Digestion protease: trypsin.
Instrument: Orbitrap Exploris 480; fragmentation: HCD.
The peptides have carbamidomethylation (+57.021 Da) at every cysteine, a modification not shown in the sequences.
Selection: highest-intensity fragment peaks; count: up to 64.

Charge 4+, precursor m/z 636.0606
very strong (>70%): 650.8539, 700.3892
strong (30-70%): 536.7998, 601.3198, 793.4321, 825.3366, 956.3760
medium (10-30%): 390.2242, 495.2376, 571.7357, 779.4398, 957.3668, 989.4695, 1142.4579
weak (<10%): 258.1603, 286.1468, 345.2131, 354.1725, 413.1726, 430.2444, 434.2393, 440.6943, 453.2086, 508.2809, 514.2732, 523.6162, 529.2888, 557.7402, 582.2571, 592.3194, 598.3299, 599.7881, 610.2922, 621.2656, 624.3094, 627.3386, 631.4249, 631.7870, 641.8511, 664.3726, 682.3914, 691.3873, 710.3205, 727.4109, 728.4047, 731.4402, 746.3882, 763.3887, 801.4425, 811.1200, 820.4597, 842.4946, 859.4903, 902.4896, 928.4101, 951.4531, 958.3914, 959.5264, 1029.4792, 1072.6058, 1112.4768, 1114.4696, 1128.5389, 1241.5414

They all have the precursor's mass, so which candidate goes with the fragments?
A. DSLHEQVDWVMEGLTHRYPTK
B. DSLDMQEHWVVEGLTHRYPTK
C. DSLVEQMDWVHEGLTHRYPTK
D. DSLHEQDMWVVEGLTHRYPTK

Answer: D
Looking at matched b and y ions, we get 11 for A, 18 for B, 8 for C and 23 for D.

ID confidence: 0.99
Peak identities:
mz,ion
345.2131,y3
413.1726,b7^2+
434.2393,y11^3+
453.2086,b4
508.2809,y4
529.2888,y13^3+
536.7998,y9^2+
571.7357,b9^2+
582.2571,b5
592.3194,y10-H2O^2+
601.3198,y10^2+
621.2656,b10^2+
641.8511,y11-H2O^2+
650.8539,y11^2+
664.3726,y5
691.3873,y12-H2O^2+
700.3892,y12^2+
710.3205,b6
793.4321,y13^2+
801.4425,y6
825.3366,b7
902.4896,y7
956.3760,b8
1072.6058,y9
1114.4696,a9
1142.4579,b9
1241.5414,b10